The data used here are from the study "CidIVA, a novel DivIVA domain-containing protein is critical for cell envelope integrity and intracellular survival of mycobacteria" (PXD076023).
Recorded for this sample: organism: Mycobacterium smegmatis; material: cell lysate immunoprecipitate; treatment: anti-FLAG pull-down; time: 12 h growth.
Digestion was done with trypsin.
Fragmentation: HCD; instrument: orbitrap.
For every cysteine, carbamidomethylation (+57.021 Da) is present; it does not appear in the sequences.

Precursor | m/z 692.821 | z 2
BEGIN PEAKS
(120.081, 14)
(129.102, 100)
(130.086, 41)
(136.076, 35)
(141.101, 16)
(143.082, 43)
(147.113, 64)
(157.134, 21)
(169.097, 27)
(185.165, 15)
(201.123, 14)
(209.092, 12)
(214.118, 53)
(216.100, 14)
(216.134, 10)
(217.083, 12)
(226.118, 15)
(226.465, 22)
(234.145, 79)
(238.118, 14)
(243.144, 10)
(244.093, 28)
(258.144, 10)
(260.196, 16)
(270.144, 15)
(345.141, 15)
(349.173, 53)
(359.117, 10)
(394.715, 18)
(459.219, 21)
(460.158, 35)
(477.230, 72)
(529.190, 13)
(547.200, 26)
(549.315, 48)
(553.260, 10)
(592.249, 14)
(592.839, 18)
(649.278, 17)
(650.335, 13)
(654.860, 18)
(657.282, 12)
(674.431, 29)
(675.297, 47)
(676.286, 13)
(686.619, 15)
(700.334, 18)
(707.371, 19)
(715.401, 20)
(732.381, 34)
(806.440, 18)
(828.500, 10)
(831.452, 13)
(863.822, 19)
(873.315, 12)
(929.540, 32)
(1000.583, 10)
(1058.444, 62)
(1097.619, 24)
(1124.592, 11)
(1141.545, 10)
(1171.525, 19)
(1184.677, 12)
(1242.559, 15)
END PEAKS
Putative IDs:
1) AAAIDDQFGSFDK (almost certain, 99%)
PTMs: none
Monoisotopic mass: 1383.6307 Da
Bonds covered: 6 of 12
Order not shown by the fragments: D5-Q7, G9-D12
Peak annotations: y1-H2O (129.102) | y1 (147.113) | y9 (1058.444) | b3 (214.118) | b2 (143.082) | y1-NH3 (130.086) | y10 (1171.525) | y6 (700.334) | y11 (1242.559) | immonium F (120.081) | y5 (553.260) | internal DDQ (359.117)